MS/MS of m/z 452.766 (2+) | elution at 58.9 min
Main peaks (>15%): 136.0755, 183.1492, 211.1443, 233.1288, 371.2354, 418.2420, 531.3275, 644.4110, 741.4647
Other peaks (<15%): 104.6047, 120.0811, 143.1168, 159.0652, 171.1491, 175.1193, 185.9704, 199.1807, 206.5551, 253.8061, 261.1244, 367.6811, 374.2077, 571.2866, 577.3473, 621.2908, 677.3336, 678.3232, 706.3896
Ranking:
1. YPLIGSVR (very strong)
Modifications: none; Formula: C42H69N11O11; Calculated monoisotopic mass: 903.5178 Da; Matched intensity: 83%; Backbone bonds with an ion: 5 of 7; Source protein: NADH-quinone oxidoreductase subunit H (nqo8, A0A0D8FWK4); Neutral mass: 903.517 Da; Residues whose order the peaks leave open: G5-V7
Marked peaks: y5 = 531.3275, y6 = 644.4110, y4 = 418.2420, y7^2 = 371.2354, y7 = 741.4647, imm(Y) = 136.0755, internal PL-CO = 183.1492, internal PL = 211.1443, a2 = 233.1288, b2 = 261.1244, y1 = 175.1193, b3 = 374.2077

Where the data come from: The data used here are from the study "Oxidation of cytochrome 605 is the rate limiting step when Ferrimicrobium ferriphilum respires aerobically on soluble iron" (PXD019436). The origin of the sample is Ferrimicrobium acidiphilum DSM 19497. The sample: strain: DSM 19497; material: cells. Digestion was done with trypsin. The instrument in this experiment was Orbitrap Fusion; ions were fragmented by HCD.